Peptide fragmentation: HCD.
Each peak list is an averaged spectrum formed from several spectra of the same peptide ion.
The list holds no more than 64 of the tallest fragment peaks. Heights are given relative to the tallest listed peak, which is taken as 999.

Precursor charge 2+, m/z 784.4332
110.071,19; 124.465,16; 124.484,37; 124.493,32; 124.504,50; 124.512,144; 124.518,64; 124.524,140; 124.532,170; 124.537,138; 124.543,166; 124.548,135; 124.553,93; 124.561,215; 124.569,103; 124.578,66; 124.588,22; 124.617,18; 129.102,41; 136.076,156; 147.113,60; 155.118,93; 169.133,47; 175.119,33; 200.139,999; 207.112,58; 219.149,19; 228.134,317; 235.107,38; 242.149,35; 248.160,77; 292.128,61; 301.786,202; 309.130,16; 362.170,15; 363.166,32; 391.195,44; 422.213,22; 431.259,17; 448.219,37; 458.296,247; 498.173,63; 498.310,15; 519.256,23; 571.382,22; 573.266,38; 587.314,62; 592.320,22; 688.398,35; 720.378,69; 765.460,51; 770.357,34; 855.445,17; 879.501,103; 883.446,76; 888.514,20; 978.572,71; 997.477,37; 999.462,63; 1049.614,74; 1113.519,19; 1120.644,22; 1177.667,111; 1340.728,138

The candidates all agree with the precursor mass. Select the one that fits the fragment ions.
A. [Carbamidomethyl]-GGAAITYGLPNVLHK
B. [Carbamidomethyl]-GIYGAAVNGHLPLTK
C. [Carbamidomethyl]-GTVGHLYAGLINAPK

B, [Carbamidomethyl]-GIYGAAVNGHLPLTK.

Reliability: 0.99
Labelled peaks:
| m/z | ion |
|---|---|
| 200.139 | a2 |
| 228.134 | b2 |
| 458.296 | y4 |
| 136.076 | Imm-Y |
| 1340.728 | y13 |
| 1177.667 | y12 |
| 879.501 | y8 |
| 248.160 | y2 |
| 1049.614 | y10 |
| 978.572 | y9 |
| 292.128 | internal YGA |
| 147.113 | y1 |
| 765.460 | y7 |
| 391.195 | b3 |
| 129.102 | y1-H2O |
| 448.219 | b4 |
| 997.477 | b10 |
| 242.149 | internal AAV |
| 363.166 | internal YGAA |
| 519.256 | b5 |
| 422.213 | internal NGHL |
| 1120.644 | y11 |
| 571.382 | y5 |
| 110.071 | Imm-H |
| 309.130 | internal NGH |